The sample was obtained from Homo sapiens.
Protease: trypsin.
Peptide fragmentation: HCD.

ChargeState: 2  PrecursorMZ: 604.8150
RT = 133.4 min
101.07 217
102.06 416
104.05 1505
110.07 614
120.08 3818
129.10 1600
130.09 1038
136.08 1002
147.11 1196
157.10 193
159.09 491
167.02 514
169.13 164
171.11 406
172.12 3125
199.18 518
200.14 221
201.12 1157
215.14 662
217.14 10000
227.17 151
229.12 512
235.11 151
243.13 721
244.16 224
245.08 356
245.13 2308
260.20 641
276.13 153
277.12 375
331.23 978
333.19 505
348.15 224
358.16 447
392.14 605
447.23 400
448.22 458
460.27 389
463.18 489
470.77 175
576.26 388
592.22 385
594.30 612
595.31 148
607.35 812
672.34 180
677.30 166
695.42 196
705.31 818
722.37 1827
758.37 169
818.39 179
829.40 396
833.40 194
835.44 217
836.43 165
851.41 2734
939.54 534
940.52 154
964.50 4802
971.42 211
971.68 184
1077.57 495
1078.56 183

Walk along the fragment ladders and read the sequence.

Precursor at m/z 604.8150 and 2+, hence neutral mass 1207.615 Da.

Start at 19.018 (water plus a proton) and follow the y series from the C-terminus:
y1 147.11: +128.09 = K
y2 260.20: +113.09 = L/I
y3 331.23: +71.03 = A
y4 460.27: +129.04 = E
y5 607.35: +147.08 = F
y6 722.37: +115.02 = tentatively D
y7 851.41: +129.04 = E
y8 964.50: +113.09 = L/I
y9 1077.57: +113.07 = L/I
Going from the last y ion to the whole peptide (MH+): 131.05 = M

What the steps support is MLLE{115.02}FEALK; they leave the rest open. Any L could be I.

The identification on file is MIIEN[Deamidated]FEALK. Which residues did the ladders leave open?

N[Deamidated] weighs 115.027, for the gap of 115.02.
The peptide's calculated mass is 1207.616 Da.

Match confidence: 99%
Peaks accounted for: [(102.06, "imm E"), (104.05, "imm M"), (120.08, "imm F"), (129.10, "y(1)-H2O"), (130.09, "y(1)-NH3"), (147.11, "y(1)"), (199.18, "int(II-CO)"), (215.14, "int(IE-CO)"), (217.14, "a(2)"), (227.17, "int(II)"), (243.13, "int(IE)"), (245.08, "int(EN[Deamidated])"), (245.13, "b(2)"), (260.20, "y(2)"), (277.12, "int(FE)"), (331.23, "y(3)"), (348.15, "int(FEA)"), (358.16, "int(IEN[Deamidated])"), (392.14, "int(EN[Deamidated]F)"), (460.27, "y(4)"), (463.18, "int(N[Deamidated]FEA)"), (607.35, "y(5)"), (722.37, "y(6)"), (833.40, "y(7)-H2O"), (851.41, "y(7)"), (964.50, "y(8)"), (1077.57, "y(9)")]
Probably mixed in: AKLDENSAFLQFNWK, 3+, precursor 604.31. Ions: b(2) 200.14, y(2) 333.19, y(3) 447.23, y(4) 594.30, b(8) 829.40, y(6) 835.44